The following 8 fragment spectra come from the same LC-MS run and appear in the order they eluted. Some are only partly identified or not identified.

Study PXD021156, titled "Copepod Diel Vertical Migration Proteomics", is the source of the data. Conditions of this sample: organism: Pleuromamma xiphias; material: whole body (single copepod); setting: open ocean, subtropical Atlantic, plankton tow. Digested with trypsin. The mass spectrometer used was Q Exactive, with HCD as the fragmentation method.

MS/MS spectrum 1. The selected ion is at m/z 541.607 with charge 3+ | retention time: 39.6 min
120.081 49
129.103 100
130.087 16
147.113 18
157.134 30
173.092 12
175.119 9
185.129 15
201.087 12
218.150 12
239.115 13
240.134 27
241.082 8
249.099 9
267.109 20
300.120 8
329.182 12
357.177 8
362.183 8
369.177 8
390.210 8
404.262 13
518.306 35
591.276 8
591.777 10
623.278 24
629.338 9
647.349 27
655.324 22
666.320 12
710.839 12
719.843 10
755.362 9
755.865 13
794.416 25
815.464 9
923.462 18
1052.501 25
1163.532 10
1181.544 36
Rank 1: unassigned

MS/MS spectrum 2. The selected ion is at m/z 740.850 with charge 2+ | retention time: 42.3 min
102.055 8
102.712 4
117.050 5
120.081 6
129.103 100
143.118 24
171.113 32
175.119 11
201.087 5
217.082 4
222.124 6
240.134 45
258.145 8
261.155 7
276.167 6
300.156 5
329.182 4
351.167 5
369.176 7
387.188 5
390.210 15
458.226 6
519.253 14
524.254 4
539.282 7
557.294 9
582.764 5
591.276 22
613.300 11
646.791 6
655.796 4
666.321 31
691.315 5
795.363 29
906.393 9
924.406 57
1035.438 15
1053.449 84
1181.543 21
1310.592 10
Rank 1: unassigned

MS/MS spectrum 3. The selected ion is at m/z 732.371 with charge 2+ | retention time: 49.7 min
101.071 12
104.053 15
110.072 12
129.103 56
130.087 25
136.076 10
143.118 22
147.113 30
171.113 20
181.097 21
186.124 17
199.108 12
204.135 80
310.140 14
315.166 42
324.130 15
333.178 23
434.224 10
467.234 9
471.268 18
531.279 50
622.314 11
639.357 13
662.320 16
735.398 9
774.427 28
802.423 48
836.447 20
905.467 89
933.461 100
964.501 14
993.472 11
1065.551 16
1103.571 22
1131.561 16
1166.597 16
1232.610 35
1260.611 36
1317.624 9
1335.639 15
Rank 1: ISNRP[Oxidation]AFMPSE[Methyl]GK - moderate, 70%; else ISNRPAFM[Oxidation]PSE[Methyl]GK - very low, 5%
Fragment matches (top candidate): 104.05 -> M immonium; 129.10 -> y1-H2O; 130.09 -> y1-NH3; 147.11 -> y1; 186.12 -> y2-H2O; 204.14 -> y2; 315.17 -> b3; 434.22 -> y4; 467.23 -> b8++; 471.27 -> b4; 531.28 -> y5; 662.32 -> y6; 774.43 -> a7; 802.42 -> b7; 905.47 -> a8; 933.46 -> b8; 993.47 -> y9; 1131.56 -> y10-H2O; 1232.61 -> a11; 1260.61 -> b11; 1317.62 -> b12

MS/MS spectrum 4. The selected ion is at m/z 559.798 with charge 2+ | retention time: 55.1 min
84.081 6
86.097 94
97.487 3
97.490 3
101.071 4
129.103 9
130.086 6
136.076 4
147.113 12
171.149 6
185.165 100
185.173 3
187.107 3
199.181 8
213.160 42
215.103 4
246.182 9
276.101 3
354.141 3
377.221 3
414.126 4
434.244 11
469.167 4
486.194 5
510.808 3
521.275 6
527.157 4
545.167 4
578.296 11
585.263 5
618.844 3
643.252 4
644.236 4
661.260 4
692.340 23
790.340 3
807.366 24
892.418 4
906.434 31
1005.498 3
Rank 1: LVVDNGSGMVK - very high, 99%
Chemical formula: C47H83N13O16S
Calculated monoisotopic mass: 1117.5801 Da
Cleavages seen: 10 of 10
Fragment matches: 84.08 -> K-NH3 immonium; 86.10 -> L/I immonium; 129.10 -> y1-H2O; 130.09 -> y1-NH3; 147.11 -> y1; 185.17 -> a2; 187.11 -> int VD-CO; 213.16 -> b2; 215.10 -> int VD; 246.18 -> y2; 276.10 -> int SGM; 377.22 -> y3; 434.24 -> y4; 521.28 -> y5; 578.30 -> y6; 692.34 -> y7; 790.34 -> y8-NH3; 807.37 -> y8; 906.43 -> y9; 1005.50 -> y10

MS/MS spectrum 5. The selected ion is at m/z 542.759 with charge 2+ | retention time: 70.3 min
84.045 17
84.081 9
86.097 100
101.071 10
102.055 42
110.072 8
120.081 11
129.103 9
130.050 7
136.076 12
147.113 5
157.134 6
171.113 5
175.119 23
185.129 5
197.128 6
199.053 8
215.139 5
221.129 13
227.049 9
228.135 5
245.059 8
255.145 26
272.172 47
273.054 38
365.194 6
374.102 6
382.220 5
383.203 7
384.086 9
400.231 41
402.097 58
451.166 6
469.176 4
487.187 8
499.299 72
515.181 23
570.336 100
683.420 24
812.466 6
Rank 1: C[Pyro-carbamidomethyl]EELGLQPR - moderate, 75%
Fragment matches: 84.05 -> E-H2O immonium; 86.10 -> L/I immonium; 101.07 -> Q immonium; 102.06 -> E immonium; 171.11 -> int LG; 175.12 -> y1; 245.06 -> a2; 255.15 -> y2-NH3; 272.17 -> y2; 273.05 -> b2; 374.10 -> a3; 382.22 -> y3-H2O; 383.20 -> y3-NH3; 384.09 -> b3-H2O; 400.23 -> y3; 402.10 -> b3; 487.19 -> a4; 515.18 -> b4; 570.34 -> y5; 683.42 -> y6; 812.47 -> y7

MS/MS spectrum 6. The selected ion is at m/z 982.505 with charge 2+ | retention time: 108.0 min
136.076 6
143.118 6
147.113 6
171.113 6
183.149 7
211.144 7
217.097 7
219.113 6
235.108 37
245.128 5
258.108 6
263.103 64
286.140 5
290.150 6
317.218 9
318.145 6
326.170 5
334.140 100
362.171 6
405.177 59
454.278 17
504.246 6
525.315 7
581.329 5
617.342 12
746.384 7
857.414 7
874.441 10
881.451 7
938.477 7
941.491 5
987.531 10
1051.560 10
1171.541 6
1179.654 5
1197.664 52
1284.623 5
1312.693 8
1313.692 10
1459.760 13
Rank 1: DFAAVFDPLIQEYHGIK as its M+1 isotope - moderate, 70%; else DFAAVFDPIIQEYHGIK as its M+1 isotope - very low, 30%
Fragment matches (top candidate): 136.08 -> Y immonium; 143.12 -> int AV-CO; 147.11 -> y1; 171.11 -> int AV; 183.15 -> int PL-CO; 211.14 -> int PL; 219.11 -> int FA; 235.11 -> a2; 258.11 -> int QE; 263.10 -> b2; 290.15 -> int FAA; 317.22 -> y3; 326.17 -> int DPL; 334.14 -> b3; 362.17 -> int VFD; 405.18 -> b4; 454.28 -> y4; 504.25 -> b5; 581.33 -> int PLIQE; 617.34 -> y5; 746.38 -> y6; 857.41 -> y7-NH3; 874.44 -> y7; 987.53 -> y8; 1179.65 -> y10-H2O; 1197.66 -> y10; 1312.69 -> y11; 1313.69 -> y11 isotope; 1459.76 -> y12

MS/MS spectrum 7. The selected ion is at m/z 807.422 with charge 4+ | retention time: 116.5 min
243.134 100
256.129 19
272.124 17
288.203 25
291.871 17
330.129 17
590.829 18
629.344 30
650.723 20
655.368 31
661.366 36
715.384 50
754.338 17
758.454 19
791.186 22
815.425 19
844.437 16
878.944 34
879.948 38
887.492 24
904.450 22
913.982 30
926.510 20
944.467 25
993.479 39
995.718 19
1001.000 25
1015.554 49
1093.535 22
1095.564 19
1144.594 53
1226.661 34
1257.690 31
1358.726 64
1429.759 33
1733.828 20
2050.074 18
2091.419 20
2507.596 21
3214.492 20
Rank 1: LELEKEELQAALEEAEAALEQEENKVLR as its M+2 isotope - low, 45%; else LEIEKEELQAALEEAEAALEQEENKVLR as its M+2 isotope - low, 45%
Fragment matches (top candidate): 243.13 -> b2; 272.12 -> int AEA; 288.20 -> y2; 330.13 -> int EEA; 629.34 -> y10++; 758.45 -> y6; 887.49 -> y7; 904.45 -> b16-H2O++; 1015.55 -> y8; 1095.56 -> b9-NH3; 1144.59 -> y9; 1257.69 -> y10

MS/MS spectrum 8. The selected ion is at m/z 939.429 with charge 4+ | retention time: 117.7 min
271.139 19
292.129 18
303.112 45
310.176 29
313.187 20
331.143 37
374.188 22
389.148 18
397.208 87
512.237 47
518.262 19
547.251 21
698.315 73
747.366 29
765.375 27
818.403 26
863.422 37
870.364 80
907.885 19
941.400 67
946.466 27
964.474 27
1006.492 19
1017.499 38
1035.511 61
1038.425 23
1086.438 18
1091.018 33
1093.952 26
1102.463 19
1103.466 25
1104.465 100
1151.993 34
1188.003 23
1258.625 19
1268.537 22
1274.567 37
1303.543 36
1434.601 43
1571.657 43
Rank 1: TATSGFTLGKAIAC[Carbamidomethyl]AVEFDNQHC[Carbamidomethyl]GIYAGDWDSYK as its M+1 isotope - high, 90%
Chemical formula: C165H241N43O54S2
Calculated monoisotopic mass: 3752.6875 Da
Cleavages seen: 13 of 33
Fragment matches: 292.13 -> int SGF; 303.11 -> int AC[Carbamidomethyl]A; 310.18 -> y2; 331.14 -> int C[Carbamidomethyl]AV; 389.15 -> int WDS; 397.21 -> y3; 512.24 -> y4; 547.25 -> b6-H2O; 698.32 -> y5; 818.40 -> b9-H2O; 870.36 -> y7; 941.40 -> y8; 1038.43 -> y17++; 1093.95 -> y18-H2O++; 1104.47 -> y9; 1188.00 -> y20++; 1274.57 -> y11; 1303.54 -> y22++; 1434.60 -> y12; 1571.66 -> y13